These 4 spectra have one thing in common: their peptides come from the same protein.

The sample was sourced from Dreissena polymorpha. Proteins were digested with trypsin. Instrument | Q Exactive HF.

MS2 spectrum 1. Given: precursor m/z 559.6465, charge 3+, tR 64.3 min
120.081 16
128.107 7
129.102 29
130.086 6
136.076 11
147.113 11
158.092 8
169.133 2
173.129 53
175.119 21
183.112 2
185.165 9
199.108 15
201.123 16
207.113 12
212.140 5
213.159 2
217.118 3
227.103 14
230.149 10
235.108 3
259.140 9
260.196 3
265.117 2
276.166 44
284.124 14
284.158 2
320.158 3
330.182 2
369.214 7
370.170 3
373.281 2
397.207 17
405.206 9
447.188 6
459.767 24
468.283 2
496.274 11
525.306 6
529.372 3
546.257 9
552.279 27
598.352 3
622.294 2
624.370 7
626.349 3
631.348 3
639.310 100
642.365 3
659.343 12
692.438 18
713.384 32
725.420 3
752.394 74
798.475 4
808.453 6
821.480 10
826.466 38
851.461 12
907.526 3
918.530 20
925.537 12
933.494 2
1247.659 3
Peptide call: VTTKPADIVISFETR
ID confidence: secure
Fragment assignments:
- 120.081: immonium F
- 158.092: y1-NH3
- 173.129: a2
- 175.119: y1
- 183.112: b2-H2O
- 185.165: int(IV-CO)
- 201.123: b2
- 207.113: int(SF-CO)
- 212.140: int(TK-H2O)
- 213.159: int(IV)
- 230.149: int(TK)
- 235.108: int(SF)
- 259.140: y2-NH3
- 276.166: y2
- 284.124: int(PAD)
- 284.158: b3-H2O
- 320.158: y5++
- 397.207: int(PADI)
- 405.206: y3
- 496.274: int(PADIV)
- 552.279: y4
- 598.352: b6
- 639.310: y5
- 713.384: b7
- 752.394: y6
- 798.475: a8
- 808.453: b8-H2O
- 826.466: b8
- 851.461: y7
- 907.526: b9-H2O
- 925.537: b9
- 1247.659: y11

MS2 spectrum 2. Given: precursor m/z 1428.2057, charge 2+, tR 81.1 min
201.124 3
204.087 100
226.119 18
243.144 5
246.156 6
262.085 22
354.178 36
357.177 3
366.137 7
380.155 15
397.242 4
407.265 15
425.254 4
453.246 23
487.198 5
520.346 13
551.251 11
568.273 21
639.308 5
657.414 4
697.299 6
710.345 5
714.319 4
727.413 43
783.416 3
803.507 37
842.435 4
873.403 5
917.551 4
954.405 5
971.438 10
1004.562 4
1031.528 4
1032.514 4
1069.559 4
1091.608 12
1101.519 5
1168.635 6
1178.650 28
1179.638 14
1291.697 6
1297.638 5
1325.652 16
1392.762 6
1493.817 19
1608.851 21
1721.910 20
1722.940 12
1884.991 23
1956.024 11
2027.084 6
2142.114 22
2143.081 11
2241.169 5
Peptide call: NM(+15.99)PQQVDAAYLDTTISSSNPSVIFIK
ID confidence: secure
Fragment assignments:
- 201.124: int(IS)
- 226.119: int(PQ)
- 262.085: b2
- 354.178: int(PQQ)
- 357.177: int(VDAA)
- 397.242: int(PSVI)
- 407.265: y3
- 453.246: int(PQQV)
- 487.198: b4
- 520.346: y4
- 568.273: int(PQQVD)
- 639.308: int(PQQVDA)
- 697.299: b6-NH3
- 714.319: b6
- 803.507: y7
- 917.551: y8
- 954.405: b9-NH3
- 971.438: b9
- 1004.562: y9
- 1091.608: y10
- 1178.650: y11
- 1392.762: y13
- 1493.817: y14
- 1608.851: y15
- 1721.910: y16
- 1884.991: y17
- 1956.024: y18
- 2027.084: y19
- 2142.114: y20
- 2241.169: y21

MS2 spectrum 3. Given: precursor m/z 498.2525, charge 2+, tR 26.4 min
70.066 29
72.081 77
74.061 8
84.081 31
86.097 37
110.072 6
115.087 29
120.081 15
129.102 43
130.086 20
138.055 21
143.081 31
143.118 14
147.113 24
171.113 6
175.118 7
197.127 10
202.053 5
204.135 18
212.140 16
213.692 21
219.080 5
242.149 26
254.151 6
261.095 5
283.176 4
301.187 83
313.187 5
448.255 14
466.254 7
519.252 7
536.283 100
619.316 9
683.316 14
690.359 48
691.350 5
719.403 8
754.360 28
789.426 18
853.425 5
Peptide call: AAVAM(+15.99)PYTR
ID confidence: secure
Fragment assignments:
- 70.066: immonium P
- 72.081: immonium V
- 74.061: immonium T
- 115.087: a2
- 143.081: b2
- 143.118: int(AV-CO)
- 171.113: int(AV)
- 175.118: y1
- 219.080: int(AM(+15.99))
- 242.149: b3
- 313.187: b4
- 466.254: precursor-CH4SO++
- 519.252: y4-NH3
- 536.283: y4
- 619.316: y5-CH4SO
- 683.316: y5
- 690.359: y6-CH4SO
- 754.360: y6
- 789.426: y7-CH4SO
- 853.425: y7

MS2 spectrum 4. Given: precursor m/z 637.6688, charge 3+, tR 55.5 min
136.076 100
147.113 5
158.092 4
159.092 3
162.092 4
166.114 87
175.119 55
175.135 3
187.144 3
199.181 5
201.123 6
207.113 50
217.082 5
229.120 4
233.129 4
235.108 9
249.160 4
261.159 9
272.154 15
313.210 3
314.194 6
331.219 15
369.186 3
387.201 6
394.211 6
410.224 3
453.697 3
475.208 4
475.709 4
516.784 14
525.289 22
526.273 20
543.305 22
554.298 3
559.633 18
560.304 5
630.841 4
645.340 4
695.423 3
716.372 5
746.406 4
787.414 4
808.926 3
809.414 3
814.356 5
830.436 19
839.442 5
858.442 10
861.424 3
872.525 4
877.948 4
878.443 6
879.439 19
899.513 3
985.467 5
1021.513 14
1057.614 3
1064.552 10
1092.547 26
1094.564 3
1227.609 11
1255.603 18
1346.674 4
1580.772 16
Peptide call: AYPYRIDAAAYIPDRR
ID confidence: secure
Fragment assignments:
- 136.076: immonium Y
- 158.092: y1-NH3
- 166.114: y2++
- 175.119: y1
- 201.123: int(ID-CO)
- 207.113: a2
- 229.120: int(ID)
- 235.108: b2
- 272.154: y4++
- 313.210: y2-H2O
- 314.194: y2-NH3
- 331.219: y2
- 369.186: int(PDR)
- 410.224: y6++
- 516.784: y9++
- 525.289: y4-H2O
- 526.273: y4-NH3
- 543.305: y4
- 559.633: y14+++
- 630.841: y11++
- 645.340: int(PYRID)
- 716.372: int(PYRIDA)
- 746.406: b6-H2O
- 830.436: y14-NH3++
- 861.424: b7-H2O
- 879.439: b7
- 1021.513: b9
- 1064.552: a10
- 1092.547: b10
- 1227.609: a11
- 1255.603: b11
- 1580.772: b14

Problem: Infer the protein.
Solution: Peptidase metallopeptidase domain-containing protein (DPMN_064345, A0A9D4CDF6).

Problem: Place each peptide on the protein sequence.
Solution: VTTKPADIVISFETR (173-187), AYPYRIDAAAYIPDRR (373-388), AAVAMPYTR (430-438), NMPQQVDAAYLDTTISSSNPSVIFIK (475-500).

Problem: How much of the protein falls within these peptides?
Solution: Sequence coverage is 12% (66 of 533 residues).